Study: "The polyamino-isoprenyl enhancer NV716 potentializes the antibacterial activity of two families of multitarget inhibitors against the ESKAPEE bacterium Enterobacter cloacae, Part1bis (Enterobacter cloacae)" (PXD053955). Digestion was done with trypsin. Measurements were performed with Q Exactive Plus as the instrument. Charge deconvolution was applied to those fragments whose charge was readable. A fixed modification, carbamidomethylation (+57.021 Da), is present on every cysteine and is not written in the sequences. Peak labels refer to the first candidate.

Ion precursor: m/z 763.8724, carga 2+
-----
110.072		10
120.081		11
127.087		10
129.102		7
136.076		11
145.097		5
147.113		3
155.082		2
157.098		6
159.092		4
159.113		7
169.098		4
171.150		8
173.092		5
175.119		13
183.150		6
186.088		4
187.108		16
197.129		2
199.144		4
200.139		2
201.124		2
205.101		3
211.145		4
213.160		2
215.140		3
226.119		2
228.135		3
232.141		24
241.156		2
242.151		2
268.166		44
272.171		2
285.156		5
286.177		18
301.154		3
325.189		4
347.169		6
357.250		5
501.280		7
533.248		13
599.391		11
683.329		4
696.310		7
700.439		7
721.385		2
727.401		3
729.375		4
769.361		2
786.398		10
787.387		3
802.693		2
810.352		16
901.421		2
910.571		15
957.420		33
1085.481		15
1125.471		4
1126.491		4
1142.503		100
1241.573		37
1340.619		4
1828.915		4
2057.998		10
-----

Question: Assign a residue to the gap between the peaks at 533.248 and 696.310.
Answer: The residue mass of tyrosine (Y) is 163.063, which matches the gap of 163.062.

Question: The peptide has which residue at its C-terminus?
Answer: Arginine, R.

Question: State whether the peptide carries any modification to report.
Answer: Negative.

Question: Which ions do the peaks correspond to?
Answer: 1142.503 y9; 268.166 b3-H2O; 1241.573 y10; 957.420 y7; 232.141 y2; 286.177 b3; 810.352 y6; 187.108 b2; 1085.481 y8; 175.119 y1; 533.248 y4; 136.076 immonium Y; 120.081 immonium F; 171.150 int(VV-CO); 696.310 y5; 129.102 int(VG-CO); 159.113 a2; 347.169 y3; 157.098 int(VG); 285.156 int(VGQ); 186.088 int(GQ); 199.144 int(VV); 169.098 b2-H2O; 1125.471 y9-NH3; 159.092 immonium W

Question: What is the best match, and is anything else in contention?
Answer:
1) VSVVGQFNYWDGR (very strong)

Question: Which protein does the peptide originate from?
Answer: 1,4-alpha-glucan branching enzyme GlgB (glgB, A0A144KHJ5), residues 180 to 192 (shared; other genes: 1).

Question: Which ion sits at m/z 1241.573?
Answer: m/z 1241.573 is identified as y10, representing the last 10 residues (VGQFNYWDGR), charge 1+.

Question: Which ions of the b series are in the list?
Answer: b2 and b3.

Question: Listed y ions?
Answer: y1, y2, y3, y4, y5, y6, y7, y8, y9 and y10.